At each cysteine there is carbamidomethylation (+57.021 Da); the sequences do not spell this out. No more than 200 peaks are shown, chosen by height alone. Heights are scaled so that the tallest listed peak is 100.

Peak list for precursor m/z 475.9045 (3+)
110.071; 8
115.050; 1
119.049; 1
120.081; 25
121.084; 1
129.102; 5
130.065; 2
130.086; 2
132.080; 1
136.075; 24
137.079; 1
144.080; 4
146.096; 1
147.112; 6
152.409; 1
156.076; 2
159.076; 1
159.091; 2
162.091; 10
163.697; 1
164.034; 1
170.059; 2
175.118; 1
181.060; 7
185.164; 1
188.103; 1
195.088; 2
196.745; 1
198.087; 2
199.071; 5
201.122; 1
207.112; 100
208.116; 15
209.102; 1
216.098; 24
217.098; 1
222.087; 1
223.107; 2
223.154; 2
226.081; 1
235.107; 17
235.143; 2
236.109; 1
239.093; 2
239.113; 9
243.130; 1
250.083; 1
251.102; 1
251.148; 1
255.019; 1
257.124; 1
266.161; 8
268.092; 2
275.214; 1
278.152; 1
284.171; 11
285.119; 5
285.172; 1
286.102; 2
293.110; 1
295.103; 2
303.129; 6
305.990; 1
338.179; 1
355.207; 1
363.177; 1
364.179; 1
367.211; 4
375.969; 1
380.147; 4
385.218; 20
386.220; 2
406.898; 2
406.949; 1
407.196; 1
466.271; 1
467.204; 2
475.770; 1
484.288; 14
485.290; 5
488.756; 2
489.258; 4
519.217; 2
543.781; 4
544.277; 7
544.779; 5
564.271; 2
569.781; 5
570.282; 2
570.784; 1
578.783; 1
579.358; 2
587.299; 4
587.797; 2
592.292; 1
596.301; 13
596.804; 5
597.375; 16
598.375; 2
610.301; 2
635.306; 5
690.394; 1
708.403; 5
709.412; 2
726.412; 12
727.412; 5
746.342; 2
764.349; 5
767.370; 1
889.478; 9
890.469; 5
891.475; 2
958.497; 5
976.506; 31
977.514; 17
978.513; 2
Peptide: SFSQSYELVTHK
Match confidence: 99%
Runners-up: none in contention
PTMs: none
Chemical formula: C64H96N16O21
Precursor error: -1.3 ppm
Species: Homo sapiens
Precursor neutral mass: 1424.692 Da
Order taken from the database: S1-F2, S3-Q4
Interpreted peaks: 110.071 -> imm. H, 120.081 -> imm. F, 121.084 -> imm. F M+1, 129.102 -> y1-18, 130.086 -> y1-17, 136.075 -> imm. Y, 137.079 -> imm. Y M+1, 147.112 -> y1, 188.103 -> internal SQ-28, 198.087 -> internal SQ-18, 201.122 -> internal VT, 207.112 -> a2, 208.116 -> a2 M+1, 216.098 -> internal SQ, 217.098 -> b2-18, 223.107 -> internal SY-28, 235.107 -> b2, 236.109 -> b2 M+1, 239.113 -> internal TH, 251.102 -> internal SY, 266.161 -> y2-18, 284.171 -> y2, 285.119 -> internal SQS-18, 285.172 -> y2 M+1, 293.110 -> internal YE, 303.129 -> internal SQS, 338.179 -> internal VTH, 367.211 -> y3-18, 380.147 -> internal SYE, 385.218 -> y3, 386.220 -> y3 M+1, 466.271 -> y4-18, 484.288 -> y4, 485.290 -> y4 M+1, 488.756 -> y8^2, 519.217 -> b5-18, 543.781 -> y9-18^2, 544.277 -> y9-17^2, 544.779 -> y9-17^2 M+1, 579.358 -> y5-18, 587.299 -> y10-18^2, 587.797 -> y10-18^2 M+1, 596.301 -> y10^2, 596.804 -> y10^2 M+1, 597.375 -> y5, 598.375 -> y5 M+1, 708.403 -> y6-18, 709.412 -> y6-18 M+1, 726.412 -> y6, 727.412 -> y6 M+1, 889.478 -> y7, 958.497 -> y8-18, 976.506 -> y8, 977.514 -> y8 M+1, 978.513 -> y8 M+2

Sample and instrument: The biological source of the sample is Homo sapiens. The digestion used trypsin. Frag. method: HCD.